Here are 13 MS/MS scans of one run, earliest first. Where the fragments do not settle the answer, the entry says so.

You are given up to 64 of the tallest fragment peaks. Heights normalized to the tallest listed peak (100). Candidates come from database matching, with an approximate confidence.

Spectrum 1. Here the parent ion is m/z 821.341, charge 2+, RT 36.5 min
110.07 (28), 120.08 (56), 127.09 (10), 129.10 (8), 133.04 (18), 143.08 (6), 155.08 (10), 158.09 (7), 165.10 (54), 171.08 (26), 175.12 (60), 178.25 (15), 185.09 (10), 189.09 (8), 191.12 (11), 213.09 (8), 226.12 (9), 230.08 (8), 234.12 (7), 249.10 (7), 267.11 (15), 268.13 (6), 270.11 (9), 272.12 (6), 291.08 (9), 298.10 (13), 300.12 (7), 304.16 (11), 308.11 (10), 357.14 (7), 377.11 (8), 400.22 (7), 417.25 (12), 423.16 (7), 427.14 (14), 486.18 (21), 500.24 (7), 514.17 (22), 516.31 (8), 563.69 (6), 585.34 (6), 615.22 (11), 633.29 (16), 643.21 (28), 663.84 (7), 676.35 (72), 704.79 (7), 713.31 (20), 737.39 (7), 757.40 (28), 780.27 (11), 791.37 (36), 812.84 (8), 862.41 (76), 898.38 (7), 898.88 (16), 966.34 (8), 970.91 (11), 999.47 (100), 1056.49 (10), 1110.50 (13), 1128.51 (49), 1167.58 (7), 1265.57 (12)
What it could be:
  SEC[Carbamidomethyl]HEHADC[Carbamidomethyl]VLER (confidence 99%)
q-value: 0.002
Residues whose order the peaks leave open: S1-E2
Fragment matches: 175.12 [y1+], 304.16 [y2+], 417.25 [y3+], 516.31 [y4+], 676.35 [y5+], 791.37 [y6+], 862.41 [y7+], 999.47 [y8+], 500.24 [y8++], 1128.51 [y9+], 1265.57 [y10+], 633.29 [y10++], 713.31 [y11++], 377.11 [b3+], 514.17 [b4+], 643.21 [b5+], 780.27 [b6+], 966.34 [b8+], 563.69 [b9++], 158.09 [y1-NH3+], 400.22 [y3-NH3+], 1110.50 [y9-H2O+], 704.79 [y11-NH3++], 189.09 [a2+], 486.18 [a4+], 615.22 [a5+], 812.84 [parent-NH3++], 249.10 [internal HE-H2O], 267.11 [internal HE], 298.10 [internal C[Carbamidomethyl]H], 427.14 [internal EC[Carbamidomethyl]H], 110.07 [Imm-H], 133.04 [Imm-C(cam)]

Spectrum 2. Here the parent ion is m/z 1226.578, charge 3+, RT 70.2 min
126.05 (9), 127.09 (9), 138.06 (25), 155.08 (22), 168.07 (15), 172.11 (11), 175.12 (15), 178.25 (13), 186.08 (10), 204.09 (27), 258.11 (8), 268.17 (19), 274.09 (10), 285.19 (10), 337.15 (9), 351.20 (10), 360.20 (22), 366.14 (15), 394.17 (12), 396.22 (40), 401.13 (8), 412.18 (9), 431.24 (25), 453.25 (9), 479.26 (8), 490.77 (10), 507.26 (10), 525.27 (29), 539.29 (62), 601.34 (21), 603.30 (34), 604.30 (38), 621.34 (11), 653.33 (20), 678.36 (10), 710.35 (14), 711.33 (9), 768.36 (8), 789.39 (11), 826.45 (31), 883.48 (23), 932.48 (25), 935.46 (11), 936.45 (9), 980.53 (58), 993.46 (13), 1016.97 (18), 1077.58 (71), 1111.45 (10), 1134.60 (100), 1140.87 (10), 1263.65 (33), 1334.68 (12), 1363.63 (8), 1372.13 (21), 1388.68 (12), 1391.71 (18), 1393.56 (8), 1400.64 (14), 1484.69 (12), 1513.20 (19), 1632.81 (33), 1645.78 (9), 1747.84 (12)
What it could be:
  AGEPGLQGPAGPP[Oxidation]GEKGEP[Oxidation]GDDGPSGAEGPPGPQGLAGQR (confidence 65%)
Fragment matches: 175.12 [y1+], 360.20 [y3+], 431.24 [y4+], 601.34 [y6+], 826.45 [y8+], 883.48 [y9+], 980.53 [y10+], 490.77 [y10++], 1077.58 [y11+], 539.29 [y11++], 1134.60 [y12+], 1263.65 [y13+], 1334.68 [y14+], 1391.71 [y15+], 1632.81 [y18+], 1747.84 [y19+], 1016.97 [y22++], 1372.13 [y29++], 1400.64 [y30++], 1484.69 [y32++], 1513.20 [y33++], 1140.87 [y37+++], 258.11 [b3+], 412.18 [b5+], 525.27 [b6+], 653.33 [b7+], 710.35 [b8+], 935.46 [b11+], 1645.78 [b18+], 1363.63 [y29-NH3++], 337.15 [b4-H2O+], 394.17 [b5-H2O+], 507.26 [b6-H2O+], 789.39 [b9-H2O+], 127.09 [internal PG-CO], 155.08 [internal PG], 268.17 [internal PGL], 396.22 [internal PGLQ], 401.13 [internal P[Oxidation]GDD], 453.25 [internal PGLQG]

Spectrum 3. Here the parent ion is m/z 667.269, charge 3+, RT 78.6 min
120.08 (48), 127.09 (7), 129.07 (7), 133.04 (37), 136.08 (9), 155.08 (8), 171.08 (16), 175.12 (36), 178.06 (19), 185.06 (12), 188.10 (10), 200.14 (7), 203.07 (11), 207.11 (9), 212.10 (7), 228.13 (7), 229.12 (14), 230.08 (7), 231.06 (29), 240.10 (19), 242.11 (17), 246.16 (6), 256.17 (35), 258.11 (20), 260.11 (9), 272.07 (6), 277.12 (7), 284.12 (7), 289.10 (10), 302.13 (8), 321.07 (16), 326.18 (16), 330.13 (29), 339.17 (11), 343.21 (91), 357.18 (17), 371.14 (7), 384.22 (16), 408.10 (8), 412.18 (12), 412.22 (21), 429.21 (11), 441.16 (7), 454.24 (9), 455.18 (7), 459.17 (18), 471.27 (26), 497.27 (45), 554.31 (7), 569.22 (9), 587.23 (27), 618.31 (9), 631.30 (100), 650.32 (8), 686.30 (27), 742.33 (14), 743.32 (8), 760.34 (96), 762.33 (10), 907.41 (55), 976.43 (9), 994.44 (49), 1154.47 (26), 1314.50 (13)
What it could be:
  N[Deamidated]N[Deamidated]VEQVC[Carbamidomethyl]C[Carbamidomethyl]SFEC[Carbamidomethyl]QPAR (confidence 99%)
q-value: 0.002
Residues whose order the peaks leave open: none
Fragment matches: 175.12 [y1+], 246.16 [y2+], 343.21 [y3+], 471.27 [y4+], 631.30 [y5+], 760.34 [y6+], 907.41 [y7+], 994.44 [y8+], 1154.47 [y9+], 1314.50 [y10+], 231.06 [b2+], 330.13 [b3+], 459.17 [b4+], 587.23 [b5+], 686.30 [b6+], 326.18 [y3-NH3+], 454.24 [y4-NH3+], 742.33 [y6-H2O+], 976.43 [y8-H2O+], 441.16 [b4-H2O+], 569.22 [b5-H2O+], 203.07 [a2+], 302.13 [a3+], 200.14 [internal QV-CO], 228.13 [internal QV], 229.12 [internal VE], 240.10 [internal EQ-H2O], 258.11 [internal EQ], 260.11 [internal VC[Carbamidomethyl]], 277.12 [internal FE], 289.10 [internal C[Carbamidomethyl]Q], 321.07 [internal C[Carbamidomethyl]C[Carbamidomethyl]], 339.17 [internal VEQ-H2O], 357.18 [internal VEQ], 408.10 [internal C[Carbamidomethyl]C[Carbamidomethyl]S], 120.08 [Imm-F], 133.04 [Imm-C(cam)]

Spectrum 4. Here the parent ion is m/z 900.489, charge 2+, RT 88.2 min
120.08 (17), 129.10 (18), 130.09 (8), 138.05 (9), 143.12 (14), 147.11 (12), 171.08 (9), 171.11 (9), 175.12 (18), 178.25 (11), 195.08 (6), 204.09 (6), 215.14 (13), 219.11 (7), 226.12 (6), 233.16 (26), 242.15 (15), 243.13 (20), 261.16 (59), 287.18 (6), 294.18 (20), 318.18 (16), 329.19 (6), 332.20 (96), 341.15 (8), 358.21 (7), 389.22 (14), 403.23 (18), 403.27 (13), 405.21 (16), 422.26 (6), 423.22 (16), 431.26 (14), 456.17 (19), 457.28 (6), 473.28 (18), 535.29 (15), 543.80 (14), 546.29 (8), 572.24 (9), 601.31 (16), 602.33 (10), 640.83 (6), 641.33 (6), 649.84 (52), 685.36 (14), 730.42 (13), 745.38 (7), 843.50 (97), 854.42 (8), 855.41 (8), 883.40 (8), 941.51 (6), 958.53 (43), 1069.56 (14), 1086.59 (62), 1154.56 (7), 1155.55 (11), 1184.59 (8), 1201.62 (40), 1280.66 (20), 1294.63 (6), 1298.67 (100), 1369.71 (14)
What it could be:
  LFAVAPN[Deamidated]QN[Deamidated]LKEQGLR (confidence 99%)
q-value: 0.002
Residues whose order the peaks leave open: L1-F2, Q13-L15
Fragment matches: 175.12 [y1+], 473.28 [y4+], 602.33 [y5+], 730.42 [y6+], 843.50 [y7+], 958.53 [y8+], 1086.59 [y9+], 543.80 [y9++], 1201.62 [y10+], 601.31 [y10++], 1298.67 [y11+], 649.84 [y11++], 1369.71 [y12+], 685.36 [y12++], 261.16 [b2+], 332.20 [b3+], 431.26 [b4+], 941.51 [y8-NH3+], 1069.56 [y9-NH3+], 535.29 [y9-NH3++], 1184.59 [y10-NH3+], 1280.66 [y11-H2O+], 640.83 [y11-H2O++], 233.16 [a2+], 403.27 [a4+], 143.12 [internal AV-CO], 171.11 [internal AV], 219.11 [internal FA], 242.15 [internal AVA], 318.18 [internal FAV], 341.15 [internal PN[Deamidated]Q], 389.22 [internal FAVA], 456.17 [internal PN[Deamidated]QN[Deamidated]], 120.08 [Imm-F], 641.33 [y11-H2O++ 13C]

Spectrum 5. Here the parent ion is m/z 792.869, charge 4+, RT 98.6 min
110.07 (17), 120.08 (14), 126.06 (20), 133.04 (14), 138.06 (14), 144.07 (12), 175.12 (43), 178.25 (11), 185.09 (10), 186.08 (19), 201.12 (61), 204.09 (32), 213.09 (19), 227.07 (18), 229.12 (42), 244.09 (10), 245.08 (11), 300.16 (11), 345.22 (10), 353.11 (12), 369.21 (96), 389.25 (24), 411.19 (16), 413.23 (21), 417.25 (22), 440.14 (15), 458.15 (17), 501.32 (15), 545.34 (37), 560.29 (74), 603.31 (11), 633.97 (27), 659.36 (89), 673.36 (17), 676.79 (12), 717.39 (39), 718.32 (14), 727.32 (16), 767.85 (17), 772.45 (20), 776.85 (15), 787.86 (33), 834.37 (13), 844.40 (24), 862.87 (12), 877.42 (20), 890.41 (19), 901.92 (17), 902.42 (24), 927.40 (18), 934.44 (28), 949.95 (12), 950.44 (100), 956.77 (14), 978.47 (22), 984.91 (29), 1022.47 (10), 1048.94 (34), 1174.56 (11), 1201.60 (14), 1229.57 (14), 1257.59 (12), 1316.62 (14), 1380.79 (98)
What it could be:
  DLAPPSEPSESFQEHTVDGEN[Deamidated]QIVFTHR at M+1 (confidence 90%)
Residues whose order the peaks leave open: D1-L2, P4-E7, P8-V17, G19-Q22, T26-H27
Fragment matches: 175.12 [y1+], 413.23 [y3+], 560.29 [y4+], 659.36 [y5+], 772.45 [y6+], 1201.60 [y10+], 1316.62 [y11+], 1229.57 [y21++], 956.77 [y25+++], 229.12 [b2+], 300.16 [b3+], 201.12 [a2+], 411.19 [internal PPSE], 110.07 [Imm-H], 120.08 [Imm-F]

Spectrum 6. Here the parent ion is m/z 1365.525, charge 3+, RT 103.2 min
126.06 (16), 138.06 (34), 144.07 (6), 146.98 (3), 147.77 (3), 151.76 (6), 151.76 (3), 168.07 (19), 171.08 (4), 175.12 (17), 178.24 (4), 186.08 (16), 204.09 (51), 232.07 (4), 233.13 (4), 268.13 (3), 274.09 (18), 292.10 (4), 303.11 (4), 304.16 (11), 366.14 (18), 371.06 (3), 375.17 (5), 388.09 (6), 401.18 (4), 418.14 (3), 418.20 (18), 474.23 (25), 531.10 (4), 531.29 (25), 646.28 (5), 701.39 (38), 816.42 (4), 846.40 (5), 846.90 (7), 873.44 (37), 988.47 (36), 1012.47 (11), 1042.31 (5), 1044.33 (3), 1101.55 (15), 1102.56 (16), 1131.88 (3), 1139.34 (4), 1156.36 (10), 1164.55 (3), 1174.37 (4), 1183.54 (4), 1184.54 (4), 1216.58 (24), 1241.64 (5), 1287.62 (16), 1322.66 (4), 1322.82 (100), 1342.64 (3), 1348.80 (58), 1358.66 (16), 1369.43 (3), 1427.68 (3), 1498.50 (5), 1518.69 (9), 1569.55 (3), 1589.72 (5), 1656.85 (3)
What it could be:
  C[Carbamidomethyl]DNC[Carbamidomethyl]PYNHNPDQADTDN[Deamidated]N[Deamidated]GEGDAC[Carbamidomethyl]AADIDGDGILNER (confidence 20%)
  C[Carbamidomethyl]DNC[Carbamidomethyl]PYN[Deamidated]HNPDQADTDNN[Deamidated]GEGDAC[Carbamidomethyl]AADIDGDGILNER (confidence 15%)
  C[Carbamidomethyl]DN[Deamidated]C[Carbamidomethyl]PYNHNPDQADTDNN[Deamidated]GEGDAC[Carbamidomethyl]AADIDGDGILNER (confidence 15%)
  C[Carbamidomethyl]DNC[Carbamidomethyl]PYNHN[Deamidated]PDQADTDNN[Deamidated]GEGDAC[Carbamidomethyl]AADIDGDGILNER (confidence 10%)
Fragment matches under the best match: 175.12 [y1+], 304.16 [y2+], 418.20 [y3+], 531.29 [y4+], 701.39 [y6+], 816.42 [y7+], 873.44 [y8+], 988.47 [y9+], 1101.55 [y10+], 1216.58 [y11+], 1287.62 [y12+], 1358.66 [y13+], 1518.69 [y14+], 1589.72 [y15+], 401.18 [y3-NH3+], 1044.33 [b8-NH3+], 1498.50 [b12-NH3+], 1569.55 [b13-NH3+], 303.11 [internal AC[Carbamidomethyl]A], 375.17 [internal PYN], 418.14 [internal DAC[Carbamidomethyl]A], 1102.56 [y10+ 13C]

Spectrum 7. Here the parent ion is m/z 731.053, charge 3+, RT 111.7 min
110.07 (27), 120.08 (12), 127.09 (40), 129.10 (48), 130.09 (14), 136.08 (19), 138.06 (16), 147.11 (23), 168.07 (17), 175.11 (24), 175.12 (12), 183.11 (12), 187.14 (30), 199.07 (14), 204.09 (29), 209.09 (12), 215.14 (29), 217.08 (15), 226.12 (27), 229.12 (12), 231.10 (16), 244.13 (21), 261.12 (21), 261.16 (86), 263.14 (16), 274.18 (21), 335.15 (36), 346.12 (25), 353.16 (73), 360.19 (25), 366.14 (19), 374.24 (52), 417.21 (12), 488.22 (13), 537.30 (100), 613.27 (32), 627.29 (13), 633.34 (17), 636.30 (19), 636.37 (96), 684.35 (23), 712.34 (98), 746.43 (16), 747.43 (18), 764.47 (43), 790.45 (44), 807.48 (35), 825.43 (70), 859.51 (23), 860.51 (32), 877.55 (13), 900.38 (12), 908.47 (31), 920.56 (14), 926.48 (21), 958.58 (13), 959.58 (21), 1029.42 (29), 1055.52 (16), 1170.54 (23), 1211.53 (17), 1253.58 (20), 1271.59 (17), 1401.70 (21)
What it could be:
  SQHPYVLTEDTLK[Carbamyl]VYLNK (confidence 90%)
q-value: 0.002
Residues whose order the peaks leave open: S1-H3, P4-Y5
Fragment matches: 147.11 [y1+], 261.16 [y2+], 374.24 [y3+], 537.30 [y4+], 636.37 [y5+], 807.48 [y6+], 920.56 [y7+], 633.34 [y10++], 353.16 [b3+], 613.27 [b5+], 712.34 [b6+], 825.43 [b7+], 926.48 [b8+], 1055.52 [b9+], 1170.54 [b10+], 1271.59 [b11+], 636.30 [b11++], 129.10 [y1-H2O+], 130.09 [y1-NH3+], 244.13 [y2-NH3+], 790.45 [y6-NH3+], 199.07 [b2-NH3+], 335.15 [b3-H2O+], 908.47 [b8-H2O+], 1253.58 [b11-H2O+], 627.29 [b11-H2O++], 684.35 [a6+], 187.14 [internal LT-CO], 215.14 [internal LT], 217.08 [internal DT], 231.10 [internal TE], 261.12 [internal PY], 263.14 [internal YV], 346.12 [internal TED], 360.19 [internal PYV], 110.07 [Imm-H], 136.08 [Imm-Y]

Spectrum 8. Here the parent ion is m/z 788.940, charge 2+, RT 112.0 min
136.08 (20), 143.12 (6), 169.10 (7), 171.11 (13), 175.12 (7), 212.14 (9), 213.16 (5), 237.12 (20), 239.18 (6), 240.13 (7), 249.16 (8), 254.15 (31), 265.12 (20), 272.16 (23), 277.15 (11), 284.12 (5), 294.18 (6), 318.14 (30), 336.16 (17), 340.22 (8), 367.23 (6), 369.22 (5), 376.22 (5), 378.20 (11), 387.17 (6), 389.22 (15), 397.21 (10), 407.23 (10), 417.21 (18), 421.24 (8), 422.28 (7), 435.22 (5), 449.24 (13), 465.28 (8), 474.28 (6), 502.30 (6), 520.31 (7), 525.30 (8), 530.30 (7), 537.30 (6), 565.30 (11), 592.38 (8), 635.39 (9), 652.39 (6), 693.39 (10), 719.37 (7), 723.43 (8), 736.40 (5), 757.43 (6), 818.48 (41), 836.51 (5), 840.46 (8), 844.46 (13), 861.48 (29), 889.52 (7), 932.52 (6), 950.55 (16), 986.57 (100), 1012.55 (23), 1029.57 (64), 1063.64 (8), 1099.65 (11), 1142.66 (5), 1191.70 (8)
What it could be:
  VATYLPAPEGLK[Carbamyl]FK (confidence 90%)
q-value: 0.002
Residues whose order the peaks leave open: V1-A2, P8-E9, G10-L11, F13-K14
Fragment matches: 294.18 [y2+], 465.28 [y3+], 635.39 [y5+], 861.48 [y7+], 932.52 [y8+], 1029.57 [y9+], 1142.66 [y10+], 171.11 [b2+], 272.16 [b3+], 435.22 [b4+], 277.15 [y2-NH3+], 844.46 [y7-NH3+], 1012.55 [y9-NH3+], 254.15 [b3-H2O+], 417.21 [b4-H2O+], 530.30 [b5-H2O+], 143.12 [a2+], 407.23 [a4+], 284.12 [internal PEG], 318.14 [internal ATY-H2O], 336.16 [internal ATY], 378.20 [internal TYL], 397.21 [internal PEGL], 449.24 [internal ATYL], 565.30 [internal PAPEGL], 136.08 [Imm-Y]

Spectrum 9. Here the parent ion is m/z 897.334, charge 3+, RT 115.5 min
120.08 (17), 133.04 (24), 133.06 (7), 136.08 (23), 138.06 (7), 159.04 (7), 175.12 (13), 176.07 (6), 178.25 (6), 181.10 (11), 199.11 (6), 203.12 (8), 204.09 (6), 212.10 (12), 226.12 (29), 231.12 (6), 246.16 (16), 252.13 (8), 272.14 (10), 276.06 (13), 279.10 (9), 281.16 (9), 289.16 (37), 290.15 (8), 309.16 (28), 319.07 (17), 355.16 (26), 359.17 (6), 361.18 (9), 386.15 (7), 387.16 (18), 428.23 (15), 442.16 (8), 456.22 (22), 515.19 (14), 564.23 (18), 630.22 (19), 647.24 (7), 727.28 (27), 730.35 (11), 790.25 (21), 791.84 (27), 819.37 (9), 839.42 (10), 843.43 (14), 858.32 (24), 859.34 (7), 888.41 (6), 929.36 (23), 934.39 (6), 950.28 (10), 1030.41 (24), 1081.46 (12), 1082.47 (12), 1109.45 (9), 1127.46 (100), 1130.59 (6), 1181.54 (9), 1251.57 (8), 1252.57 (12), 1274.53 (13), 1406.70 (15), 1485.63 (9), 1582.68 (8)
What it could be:
  [Carbamyl]-DC[Carbamidomethyl]PQEC[Carbamidomethyl]DC[Carbamidomethyl]PPNFPTAMYC[Carbamidomethyl]DNR (confidence 70%)
Fragment matches: 175.12 [y1+], 289.16 [y2+], 727.28 [y5+], 858.32 [y6+], 929.36 [y7+], 1030.41 [y8+], 1127.46 [y9+], 1274.53 [y10+], 1485.63 [y12+], 1582.68 [y13+], 791.84 [y13++], 159.04 [b1+], 319.07 [b2+], 272.14 [y2-NH3+], 387.16 [y3-NH3+], 1109.45 [y9-H2O+], 181.10 [internal PT-H2O], 199.11 [internal PT], 212.10 [internal PN], 226.12 [internal PQ], 276.06 [internal C[Carbamidomethyl]D], 309.16 [internal PPN], 355.16 [internal PQE], 359.17 [internal PNF], 386.15 [internal C[Carbamidomethyl]PQ], 456.22 [internal PPNF], 515.19 [internal C[Carbamidomethyl]PQE], 630.22 [internal PQEC[Carbamidomethyl]D], 790.25 [internal PQEC[Carbamidomethyl]DC[Carbamidomethyl]], 120.08 [Imm-F], 133.04 [Imm-C(cam)], 136.08 [Imm-Y]

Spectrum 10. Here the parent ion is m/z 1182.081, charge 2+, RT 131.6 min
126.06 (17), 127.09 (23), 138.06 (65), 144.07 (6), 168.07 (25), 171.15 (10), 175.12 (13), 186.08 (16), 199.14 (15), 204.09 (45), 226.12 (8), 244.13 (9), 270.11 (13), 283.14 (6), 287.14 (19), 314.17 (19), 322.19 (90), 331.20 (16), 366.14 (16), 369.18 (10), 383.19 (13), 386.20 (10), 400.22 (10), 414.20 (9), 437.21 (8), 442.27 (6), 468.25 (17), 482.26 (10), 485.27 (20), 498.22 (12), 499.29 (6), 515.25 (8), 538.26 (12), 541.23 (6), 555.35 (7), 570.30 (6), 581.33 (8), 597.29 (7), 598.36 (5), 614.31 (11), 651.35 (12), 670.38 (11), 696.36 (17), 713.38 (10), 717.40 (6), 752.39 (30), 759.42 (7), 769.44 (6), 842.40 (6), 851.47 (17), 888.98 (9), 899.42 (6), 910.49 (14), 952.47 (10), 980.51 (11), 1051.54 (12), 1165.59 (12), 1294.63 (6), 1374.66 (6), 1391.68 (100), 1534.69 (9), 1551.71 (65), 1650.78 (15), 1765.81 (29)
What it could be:
  VVDK[Carbamyl]IDVC[Carbamidomethyl]PENAEVTLTDFR (confidence 90%)
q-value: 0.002
Residues whose order the peaks leave open: none
Fragment matches: 175.12 [y1+], 322.19 [y2+], 437.21 [y3+], 538.26 [y4+], 651.35 [y5+], 752.39 [y6+], 851.47 [y7+], 980.51 [y8+], 1051.54 [y9+], 1165.59 [y10+], 1294.63 [y11+], 1391.68 [y12+], 1551.71 [y13+], 1650.78 [y14+], 1765.81 [y15+], 199.14 [b2+], 314.17 [b3+], 485.27 [b4+], 598.36 [b5+], 713.38 [b6+], 1374.66 [y12-NH3+], 1534.69 [y13-NH3+], 468.25 [b4-NH3+], 581.33 [b5-NH3+], 171.15 [a2+], 287.14 [internal DK[Carbamyl]], 386.20 [internal VDK[Carbamyl]], 400.22 [internal DK[Carbamyl]I], 414.20 [internal NAEV], 499.29 [internal VDK[Carbamyl]I], 515.25 [internal DK[Carbamyl]ID], 541.23 [internal PENAE]

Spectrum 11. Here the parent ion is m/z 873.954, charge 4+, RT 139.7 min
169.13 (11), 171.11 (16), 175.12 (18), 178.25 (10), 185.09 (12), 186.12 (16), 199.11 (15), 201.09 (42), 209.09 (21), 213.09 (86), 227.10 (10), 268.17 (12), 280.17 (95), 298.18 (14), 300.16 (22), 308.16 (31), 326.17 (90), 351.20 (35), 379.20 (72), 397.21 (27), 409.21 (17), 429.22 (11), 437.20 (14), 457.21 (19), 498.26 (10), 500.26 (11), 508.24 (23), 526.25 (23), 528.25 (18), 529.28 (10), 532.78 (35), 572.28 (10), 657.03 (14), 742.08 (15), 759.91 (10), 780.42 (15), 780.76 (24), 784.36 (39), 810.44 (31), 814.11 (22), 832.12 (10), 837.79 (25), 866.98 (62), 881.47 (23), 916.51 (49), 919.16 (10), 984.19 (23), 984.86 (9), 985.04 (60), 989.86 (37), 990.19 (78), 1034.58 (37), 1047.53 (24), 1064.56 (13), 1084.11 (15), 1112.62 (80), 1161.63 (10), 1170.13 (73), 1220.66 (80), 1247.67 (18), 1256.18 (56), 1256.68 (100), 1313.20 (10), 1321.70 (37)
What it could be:
  EPVAEPDIMATN[Deamidated]GVVHVITNVLQPPANRPQER (confidence 99%)
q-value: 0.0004
Residues whose order the peaks leave open: E1-P2, P6-D7, N20-Q23, P24-R28, P29-E31
Fragment matches: 175.12 [y1+], 529.28 [y4+], 1064.56 [y9+], 532.78 [y9++], 759.91 [y13++], 810.44 [y14++], 866.98 [y15++], 916.51 [y16++], 985.04 [y17++], 657.03 [y17+++], 1034.58 [y18++], 1084.11 [y19++], 1112.62 [y20++], 742.08 [y20+++], 1170.13 [y21++], 780.42 [y21+++], 1220.66 [y22++], 814.11 [y22+++], 1256.18 [y23++], 837.79 [y23+++], 1321.70 [y24++], 881.47 [y24+++], 919.16 [y25+++], 989.86 [y27+++], 227.10 [b2+], 326.17 [b3+], 397.21 [b4+], 526.25 [b5+], 1047.53 [y9-NH3+], 1161.63 [y21-NH3++], 1247.67 [y23-NH3++], 1313.20 [y24-NH3++], 209.09 [b2-H2O+], 308.16 [b3-H2O+], 379.20 [b4-H2O+], 508.24 [b5-H2O+], 199.11 [a2+], 298.18 [a3+], 498.26 [a5+], 171.11 [internal VA], 185.09 [internal PD-CO], 201.09 [internal AE], 213.09 [internal PD], 268.17 [internal PVA], 300.16 [internal VAE], 457.21 [internal PDIM], 528.25 [internal PDIMA], 780.76 [y21+++ 13C], 990.19 [y27+++ 13C], 1256.68 [y23++ 13C]

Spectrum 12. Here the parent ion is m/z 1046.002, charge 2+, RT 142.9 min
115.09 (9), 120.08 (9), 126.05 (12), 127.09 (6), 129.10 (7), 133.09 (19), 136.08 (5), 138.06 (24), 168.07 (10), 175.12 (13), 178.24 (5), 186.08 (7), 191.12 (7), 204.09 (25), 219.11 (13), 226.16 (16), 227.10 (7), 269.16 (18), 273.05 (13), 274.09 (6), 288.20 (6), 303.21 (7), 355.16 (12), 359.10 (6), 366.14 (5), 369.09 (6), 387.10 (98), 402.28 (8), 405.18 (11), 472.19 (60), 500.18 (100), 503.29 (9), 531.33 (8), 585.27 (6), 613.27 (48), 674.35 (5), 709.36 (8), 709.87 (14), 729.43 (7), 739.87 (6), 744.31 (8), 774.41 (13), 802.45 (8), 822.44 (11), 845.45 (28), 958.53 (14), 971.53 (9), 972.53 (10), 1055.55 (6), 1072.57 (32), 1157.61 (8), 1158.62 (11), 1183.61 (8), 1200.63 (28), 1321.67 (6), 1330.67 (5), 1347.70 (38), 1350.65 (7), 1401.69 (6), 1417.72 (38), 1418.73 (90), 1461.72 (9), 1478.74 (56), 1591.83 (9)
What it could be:
  C[Pyro-carbamidomethyl]ENLIMFQNLANEEVRK (confidence 75%)
Fragment matches: 303.21 [y2+], 402.28 [y3+], 531.33 [y4+], 774.41 [y6+], 845.45 [y7+], 958.53 [y8+], 1072.57 [y9+], 1200.63 [y10+], 1347.70 [y11+], 674.35 [y11++], 1478.74 [y12+], 739.87 [y12++], 1591.83 [y13+], 273.05 [b2+], 387.10 [b3+], 500.18 [b4+], 613.27 [b5+], 744.31 [b6+], 129.10 [y1-H2O+], 1055.55 [y9-NH3+], 1183.61 [y10-NH3+], 1330.67 [y11-NH3+], 1461.72 [y12-NH3+], 369.09 [b3-H2O+], 359.10 [a3+], 472.19 [a4+], 585.27 [a5+], 120.08 [Imm-F]

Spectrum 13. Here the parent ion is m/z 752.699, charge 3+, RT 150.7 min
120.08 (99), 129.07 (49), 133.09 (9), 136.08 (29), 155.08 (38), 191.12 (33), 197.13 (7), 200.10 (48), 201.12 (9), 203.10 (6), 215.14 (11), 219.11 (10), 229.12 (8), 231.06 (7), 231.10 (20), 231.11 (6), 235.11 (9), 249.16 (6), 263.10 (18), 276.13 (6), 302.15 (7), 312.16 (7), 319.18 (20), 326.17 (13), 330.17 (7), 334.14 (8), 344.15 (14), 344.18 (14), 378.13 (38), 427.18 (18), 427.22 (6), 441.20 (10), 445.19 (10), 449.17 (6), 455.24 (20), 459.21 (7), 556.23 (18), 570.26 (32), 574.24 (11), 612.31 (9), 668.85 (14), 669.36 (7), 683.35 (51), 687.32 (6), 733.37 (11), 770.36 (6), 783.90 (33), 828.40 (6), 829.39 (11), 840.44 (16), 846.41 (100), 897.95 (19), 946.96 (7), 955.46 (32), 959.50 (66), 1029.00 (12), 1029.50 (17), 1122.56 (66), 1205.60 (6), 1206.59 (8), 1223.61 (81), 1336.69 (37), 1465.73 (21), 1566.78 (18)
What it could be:
  AGAFDDLTELTYLYLDH[Carbamidomethyl]NK (confidence 70%)
Fragment matches: 455.24 [y3+], 570.26 [y4+], 683.35 [y5+], 846.41 [y6+], 959.50 [y7+], 1122.56 [y8+], 1223.61 [y9+], 612.31 [y9++], 1336.69 [y10+], 668.85 [y10++], 1465.73 [y11+], 733.37 [y11++], 1566.78 [y12+], 783.90 [y12++], 840.44 [y13++], 897.95 [y14++], 955.46 [y15++], 1029.00 [y16++], 129.07 [b2+], 200.10 [b3+], 828.40 [y6-H2O+], 829.39 [y6-NH3+], 1205.60 [y9-H2O+], 1206.59 [y9-NH3+], 191.12 [internal AF-CO], 197.13 [internal LT-H2O], 201.12 [internal DL-CO], 203.10 [internal TE-CO], 215.14 [internal LT], 219.11 [internal AF], 229.12 [internal DL], 231.06 [internal DD], 231.10 [internal TE], 235.11 [internal FD-CO], 263.10 [internal FD], 276.13 [internal GAF], 312.16 [internal DLT-H2O], 326.17 [internal LTE-H2O], 330.17 [internal DLT], 334.14 [internal AFD], 344.15 [internal DDL], 344.18 [internal LTE], 378.13 [internal FDD], 445.19 [internal DDLT], 449.17 [internal AFDD], 459.21 [internal DLTE], 120.08 [Imm-F], 136.08 [Imm-Y], 1029.50 [y16++ 13C]

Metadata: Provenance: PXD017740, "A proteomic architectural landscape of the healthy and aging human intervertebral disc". Species sampled: Homo sapiens. Spatial proteomics of human lumbar intervertebral discs from a young and an aged cadaver, sampling 11 locations (outer and inner annulus fibrosus, nucleus pulposus and transition zone) across three disc levels to build a reference proteome and describe age-related changes. Digest: trypsin. Instrument = Orbitrap Fusion Lumos; fragmentation = HCD.